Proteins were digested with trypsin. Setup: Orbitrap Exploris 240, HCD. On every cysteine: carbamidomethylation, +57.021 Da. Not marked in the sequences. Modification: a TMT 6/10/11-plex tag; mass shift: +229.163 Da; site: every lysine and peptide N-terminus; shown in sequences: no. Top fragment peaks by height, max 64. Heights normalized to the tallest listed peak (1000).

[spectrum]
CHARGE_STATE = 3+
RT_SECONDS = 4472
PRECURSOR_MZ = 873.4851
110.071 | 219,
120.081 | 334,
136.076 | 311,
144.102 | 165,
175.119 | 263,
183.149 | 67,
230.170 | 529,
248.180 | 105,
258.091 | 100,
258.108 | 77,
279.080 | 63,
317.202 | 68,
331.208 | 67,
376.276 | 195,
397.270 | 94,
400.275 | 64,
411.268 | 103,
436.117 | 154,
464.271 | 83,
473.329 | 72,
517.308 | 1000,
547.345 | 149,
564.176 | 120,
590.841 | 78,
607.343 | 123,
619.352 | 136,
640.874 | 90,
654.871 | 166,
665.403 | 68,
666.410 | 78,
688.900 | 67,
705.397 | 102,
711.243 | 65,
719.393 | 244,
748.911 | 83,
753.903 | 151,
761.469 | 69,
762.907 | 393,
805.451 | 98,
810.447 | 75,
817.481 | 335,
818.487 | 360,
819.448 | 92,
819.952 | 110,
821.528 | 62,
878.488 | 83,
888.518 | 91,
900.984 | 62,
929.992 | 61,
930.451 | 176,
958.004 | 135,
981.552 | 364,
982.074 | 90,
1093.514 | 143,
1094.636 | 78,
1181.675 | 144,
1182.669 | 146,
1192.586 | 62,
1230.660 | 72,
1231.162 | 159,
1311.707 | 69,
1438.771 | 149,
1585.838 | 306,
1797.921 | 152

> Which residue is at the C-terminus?
Residue: arginine (R).

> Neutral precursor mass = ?
The neutral mass is 2617.433 Da, from (m/z − 1.00728) × 3.

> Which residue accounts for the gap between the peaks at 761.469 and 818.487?
That is a gap of 57.018, so it matches glycine (G) (residue mass 57.021).

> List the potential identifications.
- SFKPDFGAESIYGGFLLGVR (99%)

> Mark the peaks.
{"120.081": "imm. F", "136.076": "imm. Y", "175.119": "y1", "230.170": "cleaved tag", "258.108": "internal GAE", "317.202": "b1", "331.208": "y3", "411.268": "b3^2", "464.271": "b2", "517.308": "b5^2", "590.841": "b6^2", "619.352": "b7^2", "654.871": "b8^2", "719.393": "b9^2", "753.903": "b10-H2O^2", "761.469": "y7", "762.907": "b10^2", "810.447": "b11-H2O^2", "818.487": "y8", "819.448": "b11^2", "819.952": "b11^2 13C", "821.528": "b3", "900.984": "b12^2", "958.004": "b14^2", "981.552": "y9", "1094.636": "y10", "1181.675": "y11", "1182.669": "y11 13C", "1438.771": "y14", "1585.838": "y15", "1797.921": "y17"}

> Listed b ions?
b1, b2, b3, b5, b6, b7, b8, b9, b10, b11, b12 and b14.